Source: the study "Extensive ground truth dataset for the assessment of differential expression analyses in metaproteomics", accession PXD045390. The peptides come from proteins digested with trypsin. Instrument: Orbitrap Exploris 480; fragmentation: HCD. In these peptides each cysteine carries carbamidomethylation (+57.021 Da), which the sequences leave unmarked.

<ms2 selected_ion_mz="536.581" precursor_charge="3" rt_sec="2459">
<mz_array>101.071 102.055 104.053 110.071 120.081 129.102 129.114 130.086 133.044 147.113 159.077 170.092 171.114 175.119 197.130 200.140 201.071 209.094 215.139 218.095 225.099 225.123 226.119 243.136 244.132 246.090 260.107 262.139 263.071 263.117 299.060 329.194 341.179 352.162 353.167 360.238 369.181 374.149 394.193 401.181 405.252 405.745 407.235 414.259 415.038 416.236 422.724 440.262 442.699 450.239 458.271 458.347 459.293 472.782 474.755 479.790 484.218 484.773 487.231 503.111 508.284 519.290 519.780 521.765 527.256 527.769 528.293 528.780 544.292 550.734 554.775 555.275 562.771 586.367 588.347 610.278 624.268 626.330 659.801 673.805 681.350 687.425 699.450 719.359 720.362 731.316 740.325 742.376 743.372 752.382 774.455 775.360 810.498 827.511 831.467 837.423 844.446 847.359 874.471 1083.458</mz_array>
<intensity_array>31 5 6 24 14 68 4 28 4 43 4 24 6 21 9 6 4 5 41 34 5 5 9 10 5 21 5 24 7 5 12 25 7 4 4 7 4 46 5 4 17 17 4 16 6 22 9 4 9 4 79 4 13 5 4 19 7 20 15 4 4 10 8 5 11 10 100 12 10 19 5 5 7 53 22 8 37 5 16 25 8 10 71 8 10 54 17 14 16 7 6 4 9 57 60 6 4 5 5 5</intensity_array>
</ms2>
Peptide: [Gln->pyro-Glu]-QSREERDSEFVDK
Confidence: 98%
Close rivals: none
Intensity explained: 25%; Backbone bonds with an ion: 6 of 12; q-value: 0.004; Precursor neutral mass: 1606.721 Da; Order not fixed by the main ion series: Q1-E4, E5-D7, S8-E9
Fragment ions:
ion	m/z
imm. Q	101.07
imm. E	102.06
imm. F	120.08
y(1)-H2O	129.10
imm. R	129.11
y(1)-NH3	130.09
y(1)	147.11
y(2)-H2O	244.13
y(2)	262.14
b(7)++	442.70
b(4)	484.22
y(4)	508.28
b(9)++	550.73
y(9)++	562.77
b(10)++	624.27
b(11)++	673.81
b(12)++	731.32
y(12)-NH3++	740.33
Looks chimeric with: EIGSVEVGKR [z=2] - y(1) 175.12, b(2) 243.14, y(3) 360.24, y(5) 588.35, y(7) 774.46, y(8) 831.47